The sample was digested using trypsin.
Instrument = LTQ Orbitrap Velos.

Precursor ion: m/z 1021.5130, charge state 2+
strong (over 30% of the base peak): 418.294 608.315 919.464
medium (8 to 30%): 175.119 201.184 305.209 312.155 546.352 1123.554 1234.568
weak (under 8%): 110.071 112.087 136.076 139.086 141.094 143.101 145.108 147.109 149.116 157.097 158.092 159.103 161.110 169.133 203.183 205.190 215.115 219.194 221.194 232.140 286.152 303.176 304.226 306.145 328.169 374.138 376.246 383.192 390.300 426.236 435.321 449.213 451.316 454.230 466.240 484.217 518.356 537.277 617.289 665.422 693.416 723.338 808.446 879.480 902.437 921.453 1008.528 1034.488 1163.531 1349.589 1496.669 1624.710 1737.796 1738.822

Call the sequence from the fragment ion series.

A neutral mass of 2041.011 Da follows from the precursor at m/z 1021.5130 with charge 2+.

y ladder, starting at 19.018 for water plus a proton, read from the C-terminus:
y1 175.119: +156.101 = R
y2 232.140: +57.021 = G
y3 303.176: +71.036 = A
y4 466.240: +163.064 = Y
y5 537.277: +71.037 = A
y6 608.315: +71.038 = A
y7 723.338: +115.023 = D
y9 919.464: +196.126 = a gap, perhaps P + V
y10 1034.488: +115.024 = D
y11 1163.531: +129.043 = E
y12 1234.568: +71.037 = A
y13 1349.589: +115.021 = D
y14 1496.669: +147.080 = F
y15 1624.710: +128.041 = Q
Intact peptide (MH+) less the final y ion: 417.31 = L/I with the terminal +304.21

Reading from the N-terminal end, the b series starts at a proton (1.007):
b1 418.294: +417.287 = L/I with the terminal +304.21
b2 546.352: +128.058 = Q
b3 693.416: +147.064 = F
b4 808.446: +115.030 = D
b5 879.480: +71.034 = A
b6 1008.528: +129.048 = E
b7 1123.554: +115.026 = D

What the steps support is [+304.2054]-LQFDAED{196.126}DAAYAGR; they leave the rest open. L = Leu or Ile.

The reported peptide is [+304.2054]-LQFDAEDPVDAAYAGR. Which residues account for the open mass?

PV accounts for the 196.126 gap (calc. 196.121).
Whole peptide: calculated 2041.006 Da, measured 2041.011.

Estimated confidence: very high
Marked peaks: {"919.464": "y9+", "608.315": "y6+", "418.294": "b1+", "175.119": "y1+", "546.352": "b2+", "1234.568": "y12+", "312.155": "int(DPV)", "1123.554": "b7+", "383.192": "int(PVDA)", "808.446": "b4+", "454.230": "int(PVDAA)", "136.076": "Y immonium", "390.300": "a1+", "537.277": "y5+", "158.092": "y1-NH3+", "1034.488": "y10+", "232.140": "y2+", "303.176": "y3+", "306.145": "int(AAY)", "466.240": "y4+", "449.213": "y4-NH3+", "1349.589": "y13+", "518.356": "a2+", "1624.710": "y15+", "723.338": "y7+", "1496.669": "y14+", "286.152": "y3-NH3+", "902.437": "y9-NH3+", "112.087": "R-NH3 immonium", "665.422": "a3+", "1008.528": "b6+", "1163.531": "y11+", "617.289": "int(PVDAAY)", "693.416": "b3+", "879.480": "b5+", "215.115": "y2-NH3+"}